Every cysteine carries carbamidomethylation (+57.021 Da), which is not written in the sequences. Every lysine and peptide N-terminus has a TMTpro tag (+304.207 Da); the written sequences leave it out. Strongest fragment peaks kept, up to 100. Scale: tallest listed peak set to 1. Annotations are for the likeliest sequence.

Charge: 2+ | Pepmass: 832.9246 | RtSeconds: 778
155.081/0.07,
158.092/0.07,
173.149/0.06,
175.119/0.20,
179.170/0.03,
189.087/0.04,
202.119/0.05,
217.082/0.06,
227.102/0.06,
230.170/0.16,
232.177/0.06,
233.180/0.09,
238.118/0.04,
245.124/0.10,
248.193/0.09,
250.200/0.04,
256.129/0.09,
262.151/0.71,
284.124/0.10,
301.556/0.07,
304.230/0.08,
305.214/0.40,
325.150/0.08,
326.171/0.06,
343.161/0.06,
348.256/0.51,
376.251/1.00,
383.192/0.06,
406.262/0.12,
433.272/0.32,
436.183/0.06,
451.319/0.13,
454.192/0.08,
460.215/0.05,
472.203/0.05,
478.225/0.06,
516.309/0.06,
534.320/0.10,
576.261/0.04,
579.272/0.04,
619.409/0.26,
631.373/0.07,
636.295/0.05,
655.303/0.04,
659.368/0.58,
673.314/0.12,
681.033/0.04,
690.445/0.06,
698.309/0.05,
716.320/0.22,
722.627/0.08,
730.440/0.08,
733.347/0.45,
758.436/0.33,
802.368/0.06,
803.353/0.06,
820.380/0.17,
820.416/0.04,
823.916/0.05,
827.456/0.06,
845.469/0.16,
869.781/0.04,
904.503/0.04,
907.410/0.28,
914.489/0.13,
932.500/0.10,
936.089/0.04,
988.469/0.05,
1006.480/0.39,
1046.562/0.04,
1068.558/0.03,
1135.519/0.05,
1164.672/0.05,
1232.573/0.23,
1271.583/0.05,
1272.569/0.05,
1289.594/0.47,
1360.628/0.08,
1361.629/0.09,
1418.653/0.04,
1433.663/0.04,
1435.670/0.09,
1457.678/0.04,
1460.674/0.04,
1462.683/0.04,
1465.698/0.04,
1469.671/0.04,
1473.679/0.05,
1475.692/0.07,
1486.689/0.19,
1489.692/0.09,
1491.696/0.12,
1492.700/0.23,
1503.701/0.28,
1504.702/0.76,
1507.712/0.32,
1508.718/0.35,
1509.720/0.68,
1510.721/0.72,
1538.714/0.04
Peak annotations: 175.119 y1 +R, 262.151 y2 +S, 478.225 y4 +SE, 579.272 y5 +T, 636.295 y6 +G, 733.347 y7 +P, 820.380 y8 +S, 907.410 y9 +S, 1006.480 y10 +V, 1135.519 y11 +E, 1232.573 y12 +P, 1289.594 y13 +G, 376.251 b1 +A, 433.272 b2 +G, 659.368 b4 +PE, 758.436 b5 +V, 845.469 b6 +S, 932.500 b7 +S, 158.092 y1-17, 245.124 y2-17, 460.215 y4-18, 716.320 y7-17, 802.368 y8-18, 803.353 y8-17, 988.469 y10-18, 1271.583 y13-18, 1272.569 y13-17, 827.456 b6-18, 914.489 b7-18, 1068.558 b9-18, 348.256 a1, 631.373 a4, 730.440 a5, 904.503 a7, 823.916 precursor-18^2, 155.081 int(GP), 189.087 int(TS), 217.082 int(SE), 227.102 int(PE), 238.118 int(PGT-18), 256.129 int(PGT), 284.124 int(GPE), 326.171 int(PEV), 343.161 int(SPGT), 383.192 int(GPEV), 472.203 int(PGTSE), 305.214 whole tag
Match: AGPEVSSPGTSESR
Confidence in the match: very strong
Modified residues: only the fixed ones
Elemental formula: C62[13C]7H114N18[15N]2O27
Calculated monoisotopic mass: 1663.8338 Da
Share of listed intensity explained: 55%
Backbone bonds with an ion: 12 of 13
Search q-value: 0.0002
Neutral mass: 1663.835 Da

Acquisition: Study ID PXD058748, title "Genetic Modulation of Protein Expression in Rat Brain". Material from Rattus norvegicus was analysed. Sample conditions: material: whole brain. The protein sample was treated with trypsin for digestion. The measurements used Orbitrap Fusion as the mass spectrometer and HCD for fragmentation.